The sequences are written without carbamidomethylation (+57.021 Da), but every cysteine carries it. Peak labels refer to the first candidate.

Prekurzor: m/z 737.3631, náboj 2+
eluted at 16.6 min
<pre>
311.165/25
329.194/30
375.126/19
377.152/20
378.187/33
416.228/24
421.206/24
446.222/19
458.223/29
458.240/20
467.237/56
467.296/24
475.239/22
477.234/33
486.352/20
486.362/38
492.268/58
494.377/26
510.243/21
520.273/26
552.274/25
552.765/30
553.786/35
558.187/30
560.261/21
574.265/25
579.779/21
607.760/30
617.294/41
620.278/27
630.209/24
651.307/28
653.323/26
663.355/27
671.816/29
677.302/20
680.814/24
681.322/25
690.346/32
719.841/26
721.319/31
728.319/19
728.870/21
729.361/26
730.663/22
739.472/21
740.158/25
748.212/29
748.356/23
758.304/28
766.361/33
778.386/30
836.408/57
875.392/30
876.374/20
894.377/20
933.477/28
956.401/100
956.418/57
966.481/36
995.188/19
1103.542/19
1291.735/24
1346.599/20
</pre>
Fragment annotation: none
Plausible peptides: none found
Observed mass: 1472.712 Da

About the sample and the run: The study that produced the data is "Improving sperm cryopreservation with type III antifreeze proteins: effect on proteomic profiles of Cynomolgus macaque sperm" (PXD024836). Sample conditions: organism: Macaca fascicularis; material: sperm. The sample was digested using trypsin. What were the spectra measured on? timsTOF Pro.